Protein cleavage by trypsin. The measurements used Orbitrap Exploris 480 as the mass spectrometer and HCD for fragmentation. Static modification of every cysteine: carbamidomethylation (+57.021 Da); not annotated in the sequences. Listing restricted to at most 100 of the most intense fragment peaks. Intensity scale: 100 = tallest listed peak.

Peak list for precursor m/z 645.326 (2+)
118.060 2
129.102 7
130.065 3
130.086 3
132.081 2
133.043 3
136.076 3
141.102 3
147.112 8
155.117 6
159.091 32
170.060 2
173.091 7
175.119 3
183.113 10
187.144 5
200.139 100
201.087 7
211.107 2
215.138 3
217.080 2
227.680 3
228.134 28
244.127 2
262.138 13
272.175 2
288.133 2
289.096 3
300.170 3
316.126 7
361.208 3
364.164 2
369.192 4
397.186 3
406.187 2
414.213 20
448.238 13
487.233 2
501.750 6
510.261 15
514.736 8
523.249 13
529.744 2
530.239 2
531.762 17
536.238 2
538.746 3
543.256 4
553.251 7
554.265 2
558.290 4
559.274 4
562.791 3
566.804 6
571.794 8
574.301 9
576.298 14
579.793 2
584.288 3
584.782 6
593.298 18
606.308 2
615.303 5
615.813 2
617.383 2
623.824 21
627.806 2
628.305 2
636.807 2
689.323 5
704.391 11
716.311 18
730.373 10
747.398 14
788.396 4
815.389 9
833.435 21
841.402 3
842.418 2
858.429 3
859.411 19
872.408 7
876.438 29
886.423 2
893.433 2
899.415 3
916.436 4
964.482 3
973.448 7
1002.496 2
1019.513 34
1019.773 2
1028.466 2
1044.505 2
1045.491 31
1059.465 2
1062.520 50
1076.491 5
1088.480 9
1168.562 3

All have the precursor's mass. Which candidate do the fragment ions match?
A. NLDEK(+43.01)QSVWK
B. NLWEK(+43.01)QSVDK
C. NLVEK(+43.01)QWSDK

Choice B (NLWEK(+43.01)QSVDK).

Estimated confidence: 90%
Fragment annotation: 147.112 -> y1 +K, 262.138 -> y2 +D, 361.208 -> y3 +V, 448.238 -> y4 +S, 576.298 -> y5 +Q, 747.398 -> y6 +K(+43.01), 876.438 -> y7 +E, 1062.520 -> y8 +W, 531.762 -> y8++, 228.134 -> b2 +NL, 414.213 -> b3 +W, 543.256 -> b4 +E, 842.418 -> b6 +K(+43.01)Q, 129.102 -> y1-H2O, 130.086 -> y1-NH3, 244.127 -> y2-H2O, 558.290 -> y5-H2O, 559.274 -> y5-NH3, 730.373 -> y6-NH3, 858.429 -> y7-H2O, 859.411 -> y7-NH3, 1044.505 -> y8-H2O, 1045.491 -> y8-NH3, 523.249 -> y8-NH3++, 579.793 -> y9-NH3++, 211.107 -> b2-NH3, 397.186 -> b3-NH3, 200.139 -> a2, 636.807 -> precursor-NH3++, 272.175 -> int(LW-CO), 288.133 -> int(WE-CO), 300.170 -> int(LW), 316.126 -> int(WE), 159.091 -> Imm-W